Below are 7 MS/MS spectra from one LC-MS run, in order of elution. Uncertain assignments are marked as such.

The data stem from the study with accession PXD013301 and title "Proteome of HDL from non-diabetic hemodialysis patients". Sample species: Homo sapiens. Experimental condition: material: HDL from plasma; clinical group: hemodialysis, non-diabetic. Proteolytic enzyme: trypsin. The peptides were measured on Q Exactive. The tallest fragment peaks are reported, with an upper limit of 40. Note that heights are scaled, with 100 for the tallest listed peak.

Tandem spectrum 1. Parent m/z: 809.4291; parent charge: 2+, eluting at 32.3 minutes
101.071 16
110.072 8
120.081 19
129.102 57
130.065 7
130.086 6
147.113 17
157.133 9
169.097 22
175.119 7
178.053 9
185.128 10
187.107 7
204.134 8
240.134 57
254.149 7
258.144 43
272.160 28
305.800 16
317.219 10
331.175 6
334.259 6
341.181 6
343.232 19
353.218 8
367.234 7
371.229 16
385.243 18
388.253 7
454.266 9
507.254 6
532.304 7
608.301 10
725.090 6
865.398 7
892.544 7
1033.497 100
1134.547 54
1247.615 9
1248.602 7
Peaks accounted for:
y1 +K: 147.113
y4 +GTW[Oxidation]: 507.254
y5 +T: 608.301
y7 +EQ: 865.398
y9 +PA: 1033.497
y10 +T: 1134.547
y11 +L: 1247.615
b2 +VS: 187.107
b3 +A: 258.144
b4 +L: 371.229
y1-H2O: 129.102
y1-NH3: 130.086
y2-H2O: 331.175
b2-H2O: 169.097
b3-H2O: 240.134
b4-H2O: 353.218
a4: 343.232
int AL-CO: 157.133
int AL: 185.128
int SAL-H2O: 254.149
int SAL: 272.160
int SALL: 385.243
immonium Q: 101.071
Ranking:
1. VSALLTPAEQTGTW[Oxidation]K	0.75

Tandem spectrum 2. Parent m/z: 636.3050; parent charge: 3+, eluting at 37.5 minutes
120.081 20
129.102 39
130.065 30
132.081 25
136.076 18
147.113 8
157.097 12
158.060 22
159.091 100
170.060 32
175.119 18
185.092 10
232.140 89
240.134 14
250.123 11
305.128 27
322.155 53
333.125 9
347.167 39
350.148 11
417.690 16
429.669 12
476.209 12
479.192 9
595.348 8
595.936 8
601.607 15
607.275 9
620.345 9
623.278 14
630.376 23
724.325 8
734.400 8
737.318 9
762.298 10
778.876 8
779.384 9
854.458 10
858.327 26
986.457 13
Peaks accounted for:
y1 +R: 175.119
y2 +G: 232.140
y13++: 779.384
b2 +WY: 350.148
b3 +E: 479.192
b7: 986.457
a2: 322.155
immonium F: 120.081
immonium Y: 136.076
immonium W: 159.091
Ranking:
1. WYEIEKIPTTFENGR and an aluminium ion in place of three protons (+23.958 Da), position not fixed by the fragments	0.35

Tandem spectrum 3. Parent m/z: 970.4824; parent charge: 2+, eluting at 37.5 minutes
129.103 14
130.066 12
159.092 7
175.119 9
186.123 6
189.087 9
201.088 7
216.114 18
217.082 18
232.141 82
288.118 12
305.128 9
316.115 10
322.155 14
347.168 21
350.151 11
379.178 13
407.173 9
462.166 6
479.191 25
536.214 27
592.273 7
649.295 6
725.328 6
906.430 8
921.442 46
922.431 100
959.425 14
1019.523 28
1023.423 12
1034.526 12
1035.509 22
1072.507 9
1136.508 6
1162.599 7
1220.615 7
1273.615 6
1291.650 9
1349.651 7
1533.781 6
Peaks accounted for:
y1 +R: 175.119
y2 +G: 232.141
y8: 921.442
y9 +I: 1034.526
y10 +K: 1162.599
y11 +E: 1291.650
y13 +EI: 1533.781
b2 +[Carbamidomethyl]-WY: 407.173
b3 +E: 536.214
b4 +I: 649.295
b6 +EK: 906.430
b7 +I: 1019.523
a1: 216.114
a2: 379.178
immonium W: 159.092
Ranking:
1. [Carbamidomethyl]-WYEIEKIPTTFENGR	0.65

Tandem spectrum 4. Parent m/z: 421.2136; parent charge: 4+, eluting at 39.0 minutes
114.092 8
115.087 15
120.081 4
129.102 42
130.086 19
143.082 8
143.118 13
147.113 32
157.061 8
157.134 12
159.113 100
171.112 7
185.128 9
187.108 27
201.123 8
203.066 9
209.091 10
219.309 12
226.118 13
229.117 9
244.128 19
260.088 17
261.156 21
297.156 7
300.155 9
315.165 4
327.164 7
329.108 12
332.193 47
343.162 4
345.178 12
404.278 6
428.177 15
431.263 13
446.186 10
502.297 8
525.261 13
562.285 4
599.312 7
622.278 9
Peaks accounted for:
y1 +K: 147.113
y2 +N: 261.156
y3 +A: 332.193
y4 +V: 431.263
y5 +A: 502.297
y11++: 562.285
b2 +SV: 187.108
b5 +SDG: 446.186
y1-H2O: 129.102
y1-NH3: 130.086
y2-NH3: 244.128
y3-NH3: 315.165
y6-NH3: 599.312
b5-H2O: 428.177
a2: 159.113
int AA-CO: 115.087
int AA: 143.082
int GI-CO: 143.118
int IA-CO: 157.134
int GI: 171.112
int IA: 185.128
int SD: 203.066
int SDG: 260.088
Ranking:
1. SVSDGIAALDLNAVANK with an aluminium ion in place of three protons (+23.958 Da) (unlocalised)	0.90
Protein match: Apolipoprotein B-100 (APOB, P04114)

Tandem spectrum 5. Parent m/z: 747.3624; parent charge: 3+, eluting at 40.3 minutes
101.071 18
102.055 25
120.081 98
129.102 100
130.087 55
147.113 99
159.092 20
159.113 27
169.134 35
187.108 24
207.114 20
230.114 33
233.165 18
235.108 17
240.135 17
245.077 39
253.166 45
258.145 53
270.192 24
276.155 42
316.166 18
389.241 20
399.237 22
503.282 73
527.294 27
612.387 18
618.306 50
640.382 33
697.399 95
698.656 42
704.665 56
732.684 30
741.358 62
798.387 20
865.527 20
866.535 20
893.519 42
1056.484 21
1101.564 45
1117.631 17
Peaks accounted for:
y1 +K: 147.113
y2 +E: 276.155
y3 +L: 389.241
y4 +N: 503.282
y5 +D: 618.306
b2 +LR: 270.192
b3 +E: 399.237
b4 +Q: 527.294
b5 +L: 640.382
b6 +G: 697.399
b8 +PV: 893.519
y1-H2O: 129.102
y1-NH3: 130.087
y2-H2O: 258.145
b2-NH3: 253.166
a5: 612.387
a8: 865.527
prec-H2O+++: 741.358
int TQ: 230.114
immonium Q: 101.071
immonium E: 102.055
immonium F: 120.081
immonium W: 159.092
a8 13C: 866.535
Ranking:
1. LREQLGPVTQEFWDNLEK with a potassium ion in place of a proton (+37.956 Da); the site is not settled	0.90
Protein match: Apolipoprotein A-I (APOA1, P02647)

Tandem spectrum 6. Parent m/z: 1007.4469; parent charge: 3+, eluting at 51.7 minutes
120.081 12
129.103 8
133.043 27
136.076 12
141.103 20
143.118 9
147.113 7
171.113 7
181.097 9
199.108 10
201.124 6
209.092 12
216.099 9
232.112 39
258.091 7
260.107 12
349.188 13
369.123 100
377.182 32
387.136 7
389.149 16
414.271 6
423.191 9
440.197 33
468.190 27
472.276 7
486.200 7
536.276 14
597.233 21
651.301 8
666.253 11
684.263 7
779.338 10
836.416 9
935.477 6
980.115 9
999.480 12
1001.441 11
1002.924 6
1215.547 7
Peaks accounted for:
y1 +K: 147.113
y3 +M[Oxidation]E: 423.191
y4 +L: 536.276
y5 +D: 651.301
y7 +GK: 836.416
y8 +Y: 999.480
b3 +EPC[Carbamidomethyl]: 387.136
b4 +V: 486.200
y1-H2O: 129.103
y4-CH4SO: 472.276
y8-CH4SO: 935.477
b2-H2O: 209.092
b3-H2O: 369.123
b4-H2O: 468.190
b5-H2O: 597.233
b6-H2O: 684.263
a2: 199.108
int SL: 201.124
int SQ: 216.099
int C[Carbamidomethyl]V-CO: 232.112
int PC[Carbamidomethyl]: 258.091
int C[Carbamidomethyl]V: 260.107
int YGK: 349.188
int FQT: 377.182
int C[Carbamidomethyl]VE: 389.149
immonium F: 120.081
immonium C(cam): 133.043
immonium Y: 136.076
Ranking:
1. EPC[Carbamidomethyl]VESLVSQYFQTVTDYGKDLM[Oxidation]EK plus a calcium ion in place of two protons (+37.947 Da), site not determined	0.40

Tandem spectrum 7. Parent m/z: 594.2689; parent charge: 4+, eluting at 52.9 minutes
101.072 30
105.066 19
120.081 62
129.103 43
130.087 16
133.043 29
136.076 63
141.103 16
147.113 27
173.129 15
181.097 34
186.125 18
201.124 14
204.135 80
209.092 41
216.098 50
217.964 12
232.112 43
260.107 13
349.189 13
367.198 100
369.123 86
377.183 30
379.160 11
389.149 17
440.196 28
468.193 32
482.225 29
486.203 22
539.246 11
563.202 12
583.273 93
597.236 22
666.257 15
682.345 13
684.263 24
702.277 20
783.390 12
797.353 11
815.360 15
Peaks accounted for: none
Ranking: unassigned